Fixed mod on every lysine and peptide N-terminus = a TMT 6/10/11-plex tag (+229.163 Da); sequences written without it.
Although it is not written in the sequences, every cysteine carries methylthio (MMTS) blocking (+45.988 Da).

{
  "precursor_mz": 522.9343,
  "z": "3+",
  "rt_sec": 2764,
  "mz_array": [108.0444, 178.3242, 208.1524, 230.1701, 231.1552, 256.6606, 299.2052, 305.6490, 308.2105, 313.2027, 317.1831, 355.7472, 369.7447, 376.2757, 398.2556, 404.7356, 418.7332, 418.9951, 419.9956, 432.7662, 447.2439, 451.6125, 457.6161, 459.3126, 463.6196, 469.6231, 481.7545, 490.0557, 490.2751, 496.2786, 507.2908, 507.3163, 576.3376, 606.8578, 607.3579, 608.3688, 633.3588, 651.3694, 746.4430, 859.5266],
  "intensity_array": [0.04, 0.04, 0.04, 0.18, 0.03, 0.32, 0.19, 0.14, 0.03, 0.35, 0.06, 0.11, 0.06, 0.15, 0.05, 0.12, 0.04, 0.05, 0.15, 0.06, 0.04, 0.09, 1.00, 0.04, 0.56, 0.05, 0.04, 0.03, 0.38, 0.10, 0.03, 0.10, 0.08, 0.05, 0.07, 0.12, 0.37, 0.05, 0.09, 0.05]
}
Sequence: RGS[Phospho]LLGS[Phospho]MK
Match probability: 0.99
PTMs: phosphorylation on S3 and phosphorylation on S7; Molecular formula: C55[13C]8H115N15[15N]2O22P2S; Theoretical neutral mass: 1565.7808 Da; Precursor mass error: +0.2 ppm; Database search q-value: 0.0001; Protein match: Junctophilin-1 (Jph1, Q9ET80); Residues: 214-222; Organism: Mus musculus; Measured neutral mass: 1565.781 Da; Order not shown by the fragments: R1-S3
Peak identities: 490.2751 is precursor-98^3 | 633.3588 is y4-98 | 313.2027 is b4-98^2 | 256.6606 is b3-98^2 | 230.1701 is tag ion | 376.2757 is y1 | 305.6490 is b3^2 | 507.3163 is y2 | 746.4430 is y5-98 | 576.3376 is y3-98 | 369.7447 is b5-98^2 | 317.1831 is y4-98^2 | 398.2556 is b6-98^2 | 859.5266 is y6-98 | 481.7545 is b7-98^2 | 418.7332 is b5^2 | 447.2439 is b6^2

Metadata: Taxonomy: Mus musculus. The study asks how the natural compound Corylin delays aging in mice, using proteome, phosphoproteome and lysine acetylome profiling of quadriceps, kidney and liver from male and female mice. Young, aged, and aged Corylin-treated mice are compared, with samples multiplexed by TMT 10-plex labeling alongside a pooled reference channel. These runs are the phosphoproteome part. Experimental condition: strain: C57BL/6J; material: quadriceps muscle; extract: TiO2 phosphopeptide enrichment (acetyl-lysine flow-through); sex: male; mixed groups: young, aged, aged + Corylin, pooled reference. Proteins were digested with trypsin. Tandem mass spectra were obtained on Orbitrap Fusion Lumos.